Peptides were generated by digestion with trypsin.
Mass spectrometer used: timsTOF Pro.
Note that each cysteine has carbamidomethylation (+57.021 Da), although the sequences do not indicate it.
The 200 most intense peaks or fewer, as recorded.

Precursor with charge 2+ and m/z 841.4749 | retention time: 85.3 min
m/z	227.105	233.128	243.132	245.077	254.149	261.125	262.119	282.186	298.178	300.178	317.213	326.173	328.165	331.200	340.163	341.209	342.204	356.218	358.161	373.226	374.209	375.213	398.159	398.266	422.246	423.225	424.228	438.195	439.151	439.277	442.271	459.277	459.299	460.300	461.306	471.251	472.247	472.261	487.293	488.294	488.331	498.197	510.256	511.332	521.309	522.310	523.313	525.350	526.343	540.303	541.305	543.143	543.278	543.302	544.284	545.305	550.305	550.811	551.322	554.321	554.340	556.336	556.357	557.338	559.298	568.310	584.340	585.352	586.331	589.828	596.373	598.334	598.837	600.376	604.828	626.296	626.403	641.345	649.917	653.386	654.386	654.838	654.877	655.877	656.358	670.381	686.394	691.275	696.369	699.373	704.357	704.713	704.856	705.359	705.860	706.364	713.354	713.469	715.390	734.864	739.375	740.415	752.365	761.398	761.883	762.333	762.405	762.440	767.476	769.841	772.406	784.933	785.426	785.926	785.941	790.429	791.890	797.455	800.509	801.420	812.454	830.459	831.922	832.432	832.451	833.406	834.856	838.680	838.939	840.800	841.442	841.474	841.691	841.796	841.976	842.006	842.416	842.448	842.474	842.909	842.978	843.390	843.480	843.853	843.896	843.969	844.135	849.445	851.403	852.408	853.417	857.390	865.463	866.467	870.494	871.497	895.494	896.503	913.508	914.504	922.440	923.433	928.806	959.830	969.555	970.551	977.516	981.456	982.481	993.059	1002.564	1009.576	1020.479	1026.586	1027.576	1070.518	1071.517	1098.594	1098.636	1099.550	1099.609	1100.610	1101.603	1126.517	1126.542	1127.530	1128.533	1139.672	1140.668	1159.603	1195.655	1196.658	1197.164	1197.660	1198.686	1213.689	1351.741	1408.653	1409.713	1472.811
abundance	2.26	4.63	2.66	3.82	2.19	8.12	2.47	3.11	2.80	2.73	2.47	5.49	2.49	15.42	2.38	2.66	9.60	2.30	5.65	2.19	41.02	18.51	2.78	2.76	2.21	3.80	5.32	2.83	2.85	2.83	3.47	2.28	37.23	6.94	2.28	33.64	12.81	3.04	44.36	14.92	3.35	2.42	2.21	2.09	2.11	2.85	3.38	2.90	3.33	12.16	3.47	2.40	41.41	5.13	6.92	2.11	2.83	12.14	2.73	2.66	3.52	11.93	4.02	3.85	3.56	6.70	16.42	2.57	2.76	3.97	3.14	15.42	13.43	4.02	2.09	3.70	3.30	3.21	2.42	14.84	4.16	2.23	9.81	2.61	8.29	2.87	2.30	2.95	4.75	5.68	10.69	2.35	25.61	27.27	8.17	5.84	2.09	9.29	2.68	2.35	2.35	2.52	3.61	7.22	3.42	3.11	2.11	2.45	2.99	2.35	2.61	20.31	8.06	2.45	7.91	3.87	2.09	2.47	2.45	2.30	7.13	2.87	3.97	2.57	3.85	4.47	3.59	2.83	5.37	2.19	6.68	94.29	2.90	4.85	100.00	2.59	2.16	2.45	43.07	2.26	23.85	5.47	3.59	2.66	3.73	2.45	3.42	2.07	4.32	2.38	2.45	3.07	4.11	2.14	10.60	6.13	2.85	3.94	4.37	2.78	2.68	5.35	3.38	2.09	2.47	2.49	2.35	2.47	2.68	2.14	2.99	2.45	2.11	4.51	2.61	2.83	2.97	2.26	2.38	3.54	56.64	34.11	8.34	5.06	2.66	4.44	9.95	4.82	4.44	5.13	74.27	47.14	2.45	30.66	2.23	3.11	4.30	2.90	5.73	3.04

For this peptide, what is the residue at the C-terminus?
K = lysine.

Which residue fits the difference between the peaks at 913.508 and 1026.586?
The residue matching the gap of 113.078 is leucine or isoleucine (L/I), residue mass 113.084.

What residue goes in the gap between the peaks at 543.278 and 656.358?
That is a gap of 113.080, so it matches leucine or isoleucine (L/I) (residue mass 113.084).

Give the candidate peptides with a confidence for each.
LPYIPEVTLIPDPSK
ID confidence: 99%

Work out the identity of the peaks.
y3 +PSK (331.200), y5 +PD (543.278), y6 +I (656.358), y8 +TL (870.494), y9 +V (969.555), y10 +E (1098.594), y11 +P (1195.655), y11^2+ (598.334), y12^2+ +I (654.877), y14^2+ +PY (784.933), b3 +LPY (374.209), b4 +I (487.293), b5 +P (584.340), b7 +EV (812.454), b8 +T (913.508), b9 +L (1026.586), b10 +I (1139.672), b12 +PD (1351.741), y11-NH3^2+ (589.828), b8-H2O (895.494), a4 (459.299), precursor^2+ (841.474), int(PEV) (326.173), int(IPDP) (423.225), int(PEVTL) (540.303), int(PEVTLI) (653.386), int(PYIPEV) (699.373), b3 M+1 (375.213), a4 M+1 (460.300), a4 M+2 (461.306), b4 M+1 (488.294), int(PEVTL) M+1 (541.305), y5 M+1 (544.284), y11^2+ M+1 (598.837), int(PEVTLI) M+1 (654.386), precursor^2+ M+1 (841.976), y8 M+1 (871.497), b8 M+1 (914.504), y9 M+1 (970.551), b10 M+1 (1140.668), y11 M+1 (1196.658), y11 M+2 (1197.660)

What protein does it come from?
Uncharacterized protein (XAT740_LOCUS5783, A0A813WTL5, Adineta ricciae), residues 65 to 79 (not unique: other genes encoding it, 2).

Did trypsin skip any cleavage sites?
Count: 0.

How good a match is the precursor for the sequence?
Calculation gives m/z 841.4742, hence an error of +0.8 ppm.

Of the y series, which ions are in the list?
y3, y5, y6, y8, y9, y10, y11, y12 and y14.